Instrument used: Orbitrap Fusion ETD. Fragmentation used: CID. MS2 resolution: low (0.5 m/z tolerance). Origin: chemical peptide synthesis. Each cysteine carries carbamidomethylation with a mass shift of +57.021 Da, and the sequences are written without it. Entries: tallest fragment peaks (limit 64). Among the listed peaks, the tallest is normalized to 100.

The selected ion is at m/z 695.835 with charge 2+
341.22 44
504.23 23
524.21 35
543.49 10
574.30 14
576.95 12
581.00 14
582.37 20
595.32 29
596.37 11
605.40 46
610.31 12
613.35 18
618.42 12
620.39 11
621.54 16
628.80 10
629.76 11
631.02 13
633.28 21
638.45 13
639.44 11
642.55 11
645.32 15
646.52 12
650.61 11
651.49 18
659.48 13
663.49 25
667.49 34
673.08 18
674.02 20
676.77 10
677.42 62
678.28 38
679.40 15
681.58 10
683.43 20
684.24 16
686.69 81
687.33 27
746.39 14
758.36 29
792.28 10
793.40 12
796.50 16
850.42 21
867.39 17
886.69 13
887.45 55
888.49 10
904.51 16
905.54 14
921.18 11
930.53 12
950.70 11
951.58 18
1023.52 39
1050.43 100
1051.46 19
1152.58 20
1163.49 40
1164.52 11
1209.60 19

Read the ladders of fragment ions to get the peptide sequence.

Precursor neutral mass is 1389.655 Da (m/z 695.835, charge state 2+).

y-ion ladder, read starting at the C-terminus, from H2O plus a proton (19.018):
y(n) 524.21: +505.19 = residues left unassigned
y(n) 595.32: +71.11 = A
y(n) 758.36: +163.04 = Y
y(n) 887.45: +129.09 = E
y(n) 1050.43: +162.98 = Y
y(n) 1163.49: +113.06 = L/I
Gap from the last y ion to MH+: 227.17 = maybe A + R, or K/Q + V, or L/I + N; order not shown

Stepping through the b ions from the N-terminus, beginning from a proton (1.007):
b(n) 341.22: +340.21 = residues left unassigned
b(n) 504.23: +163.01 = Y
b(n) 633.28: +129.05 = E
b(n) 796.50: +163.22 = Y
b(n) 867.39: +70.89 = A
b(n) 1023.52: +156.13 = R
b(n) 1152.58: +129.06 = E
b(n) 1209.60: +57.02 = G
Step from the final b ion to the whole peptide (MH+ - H2O): 163.05 = Y

The steps fix <227.17>LYEYAREGY, where a mass stands for residues that they leave open. I and L are not distinguished.

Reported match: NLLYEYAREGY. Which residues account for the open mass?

The gap of 227.17 is NL, calculated 227.127.
Whole peptide: calculated 1389.656 Da, measured 1389.655.

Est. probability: 0.99
Fragment assignments: 524.21 is y4 | 595.32 is y5 | 758.36 is y6 | 887.45 is y7 | 1050.43 is y8 | 1163.49 is y9 | 582.37 is y9++ | 341.22 is b3 | 504.23 is b4 | 633.28 is b5 | 796.50 is b6 | 867.39 is b7 | 1023.52 is b8 | 1152.58 is b9 | 1209.60 is b10 | 605.40 is b10++ | 850.42 is b7-NH3 | 686.69 is prec-H2O++ | 596.37 is y5 M+1 | 888.49 is y7 M+1 | 1051.46 is y8 M+1 | 1164.52 is y9 M+1